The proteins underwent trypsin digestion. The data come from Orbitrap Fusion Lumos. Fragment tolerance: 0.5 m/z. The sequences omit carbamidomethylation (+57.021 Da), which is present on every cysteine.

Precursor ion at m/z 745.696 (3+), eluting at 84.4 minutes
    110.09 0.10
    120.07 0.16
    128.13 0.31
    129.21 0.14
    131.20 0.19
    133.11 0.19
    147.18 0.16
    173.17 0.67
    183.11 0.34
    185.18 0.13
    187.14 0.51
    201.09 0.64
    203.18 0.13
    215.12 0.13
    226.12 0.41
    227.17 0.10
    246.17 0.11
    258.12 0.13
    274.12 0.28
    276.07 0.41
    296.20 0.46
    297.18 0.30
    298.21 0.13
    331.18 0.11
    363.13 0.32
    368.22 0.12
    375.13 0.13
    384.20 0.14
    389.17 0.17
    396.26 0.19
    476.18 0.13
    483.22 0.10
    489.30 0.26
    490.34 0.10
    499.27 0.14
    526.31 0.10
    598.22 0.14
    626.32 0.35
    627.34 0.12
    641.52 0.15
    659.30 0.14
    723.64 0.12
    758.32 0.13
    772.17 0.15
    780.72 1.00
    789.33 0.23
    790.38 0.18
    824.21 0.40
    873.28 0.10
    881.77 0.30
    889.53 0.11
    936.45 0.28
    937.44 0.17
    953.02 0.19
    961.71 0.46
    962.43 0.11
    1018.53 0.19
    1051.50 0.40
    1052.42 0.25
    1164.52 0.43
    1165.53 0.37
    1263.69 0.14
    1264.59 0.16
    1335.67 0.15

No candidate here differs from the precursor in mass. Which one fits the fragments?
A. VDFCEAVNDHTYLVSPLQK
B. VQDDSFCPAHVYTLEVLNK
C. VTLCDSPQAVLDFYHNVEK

C, which is VTLCDSPQAVLDFYHNVEK. Ion matches (b and y): 3 for A, 7 for B and 16 for C.

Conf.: 99%
Annotation: 147.18 = y1, 276.07 = y2, 375.13 = y3, 489.30 = y4, 626.32 = y5, 789.33 = y6, 936.45 = y7, 1051.50 = y8, 526.31 = y8++, 1164.52 = y9, 389.17 = y9+++, 1263.69 = y10, 780.72 = y13++, 824.21 = y14++, 881.77 = y15++, 961.71 = y16++, 201.09 = b2, 258.12 = y2-H2O, 183.11 = b2-H2O, 296.20 = b3-H2O, 173.17 = a2, 641.52 = b12-H2O++ or y16+++, 110.09 = imm H, 120.07 = imm F, 490.34 = y4 isotope, 627.34 = y5 isotope, 937.44 = y7 isotope, 1052.42 = y8 isotope, 1165.53 = y9 isotope